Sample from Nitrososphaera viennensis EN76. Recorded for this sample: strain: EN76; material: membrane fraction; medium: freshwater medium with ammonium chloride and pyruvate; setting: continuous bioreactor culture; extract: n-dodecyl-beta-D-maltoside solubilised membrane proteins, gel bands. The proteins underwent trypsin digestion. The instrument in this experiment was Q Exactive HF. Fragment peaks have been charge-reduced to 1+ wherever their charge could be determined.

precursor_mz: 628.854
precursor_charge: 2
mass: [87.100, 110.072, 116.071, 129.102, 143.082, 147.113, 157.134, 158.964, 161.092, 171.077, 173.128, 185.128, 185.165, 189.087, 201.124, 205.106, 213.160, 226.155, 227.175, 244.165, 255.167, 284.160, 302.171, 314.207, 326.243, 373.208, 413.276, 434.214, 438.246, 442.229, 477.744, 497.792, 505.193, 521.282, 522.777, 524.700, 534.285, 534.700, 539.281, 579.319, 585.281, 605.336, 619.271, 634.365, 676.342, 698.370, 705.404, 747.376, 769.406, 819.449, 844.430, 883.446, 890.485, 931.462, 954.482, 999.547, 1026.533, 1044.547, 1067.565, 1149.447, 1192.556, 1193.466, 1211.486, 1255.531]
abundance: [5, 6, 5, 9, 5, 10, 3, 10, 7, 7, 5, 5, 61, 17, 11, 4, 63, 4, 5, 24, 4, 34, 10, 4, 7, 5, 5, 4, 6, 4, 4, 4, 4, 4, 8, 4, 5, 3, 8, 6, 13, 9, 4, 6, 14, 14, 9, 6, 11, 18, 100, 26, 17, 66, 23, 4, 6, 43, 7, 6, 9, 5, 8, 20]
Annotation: y1 +K 147.113, y4 +QYT 539.281, y5 +H 676.342, y6 +A 747.376, y7 +P 844.430, y8 +S 931.462, y9 +L 1044.547, y9^2 522.777, y10^2 +L 579.319, b2 +VL 213.160, b3 +L 326.243, b4 +S 413.276, y1-18 129.102, y9-18 1026.533, a2 185.165, internal LS-28 173.128, internal LS 201.124, internal LL 227.175, internal LLS 314.207, internal PAHQ 434.214, immonium H 110.072
Potential peptides:
1) VLLSPAHQYTK, confident
Matched intensity: 53%
From protein: Peptide/opine/nickel ABC uptake transporter, ATP-binding protein (appF, A0A060HRQ3)
Observed mass: 1255.693 Da